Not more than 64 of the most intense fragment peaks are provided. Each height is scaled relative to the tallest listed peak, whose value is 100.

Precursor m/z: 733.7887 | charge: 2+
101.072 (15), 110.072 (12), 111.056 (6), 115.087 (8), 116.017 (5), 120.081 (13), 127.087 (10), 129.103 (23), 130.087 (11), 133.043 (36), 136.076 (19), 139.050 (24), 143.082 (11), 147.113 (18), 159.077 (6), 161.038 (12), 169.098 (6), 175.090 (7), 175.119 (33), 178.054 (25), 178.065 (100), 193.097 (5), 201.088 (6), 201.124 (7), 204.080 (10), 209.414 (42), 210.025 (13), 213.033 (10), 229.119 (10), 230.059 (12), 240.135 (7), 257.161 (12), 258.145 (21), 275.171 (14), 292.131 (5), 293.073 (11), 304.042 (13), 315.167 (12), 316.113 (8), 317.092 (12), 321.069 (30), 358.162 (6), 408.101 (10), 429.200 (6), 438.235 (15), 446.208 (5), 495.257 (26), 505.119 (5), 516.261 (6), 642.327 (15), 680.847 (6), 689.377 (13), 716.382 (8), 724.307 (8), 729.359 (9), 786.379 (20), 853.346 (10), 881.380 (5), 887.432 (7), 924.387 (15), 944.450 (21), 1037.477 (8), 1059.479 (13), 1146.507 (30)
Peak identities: 147.113 = y1+ +K, 275.171 = y2+ +Q, 438.235 = y3+ +Y, 495.257 = y4+ +G, 642.327 = y5+ +F, 729.359 = y6+ +S, 786.379 = y7+ +G, 887.432 = y8+ +T, 944.450 = y9+ +G, 1059.479 = y10+ +D, 1146.507 = y11+ +S, 321.069 = b2+ +C[+57.0215]C[+57.0215], 408.101 = b3+ +S, 129.103 = y1-H2O+, 130.087 = y1-NH3+, 257.161 = y2-H2O+, 258.145 = y2-NH3+, 505.119 = b4-H2O+, 133.043 = a1+, 293.073 = a2+, 292.131 = int GSF, 101.072 = immonium Q, 120.081 = immonium F, 136.076 = immonium Y
Proposed sequence: C[+57.0215]C[+57.0215]SDGTGSFGYQK (confident)
Backbone bonds with an ion: 11 of 12

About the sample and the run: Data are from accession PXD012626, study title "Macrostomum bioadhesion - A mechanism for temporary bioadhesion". Sample organism: Macrostomum lignano. Peptides were generated by digestion with trypsin. Instrument = Q Exactive; fragmentation = HCD.